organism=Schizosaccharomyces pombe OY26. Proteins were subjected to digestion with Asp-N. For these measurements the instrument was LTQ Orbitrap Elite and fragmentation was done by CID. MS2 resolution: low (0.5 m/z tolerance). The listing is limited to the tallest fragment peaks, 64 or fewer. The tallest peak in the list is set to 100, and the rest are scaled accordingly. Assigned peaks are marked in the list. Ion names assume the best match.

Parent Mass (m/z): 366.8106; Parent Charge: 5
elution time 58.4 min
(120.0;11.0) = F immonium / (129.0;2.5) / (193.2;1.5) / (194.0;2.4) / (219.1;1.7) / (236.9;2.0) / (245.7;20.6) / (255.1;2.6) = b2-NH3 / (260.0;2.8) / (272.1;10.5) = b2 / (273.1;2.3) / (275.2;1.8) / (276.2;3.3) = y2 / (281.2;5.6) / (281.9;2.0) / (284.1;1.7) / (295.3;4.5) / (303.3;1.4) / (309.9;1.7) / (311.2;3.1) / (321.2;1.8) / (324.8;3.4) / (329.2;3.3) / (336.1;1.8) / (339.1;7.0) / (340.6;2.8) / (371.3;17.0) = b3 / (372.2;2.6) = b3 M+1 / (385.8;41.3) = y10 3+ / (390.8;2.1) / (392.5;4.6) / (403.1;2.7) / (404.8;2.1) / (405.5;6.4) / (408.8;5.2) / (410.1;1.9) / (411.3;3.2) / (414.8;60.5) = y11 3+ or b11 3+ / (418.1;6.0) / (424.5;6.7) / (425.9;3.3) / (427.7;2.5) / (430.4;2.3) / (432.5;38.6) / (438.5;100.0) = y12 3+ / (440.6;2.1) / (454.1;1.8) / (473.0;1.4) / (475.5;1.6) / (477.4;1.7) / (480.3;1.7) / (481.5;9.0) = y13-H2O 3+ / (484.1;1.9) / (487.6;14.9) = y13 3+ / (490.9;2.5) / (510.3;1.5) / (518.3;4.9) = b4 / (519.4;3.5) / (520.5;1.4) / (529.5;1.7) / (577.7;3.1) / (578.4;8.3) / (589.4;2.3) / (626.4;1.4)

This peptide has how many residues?
The peptide is 16 residues long.

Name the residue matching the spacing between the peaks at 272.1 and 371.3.
A residue mass of 99.1, that of valine (V), matches the observed gap of 99.2.

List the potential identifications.
DRVFASPLARKLAEEK - confident

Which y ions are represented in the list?
y2, y10, y12 and y13.

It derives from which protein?
Dihydrolipoyllysine-residue acetyltransferase component of pyruvate dehydrogenase complex, mitochondrial (lat1, O59816), residues 184 to 199.

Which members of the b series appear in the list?
b2, b3 and b4.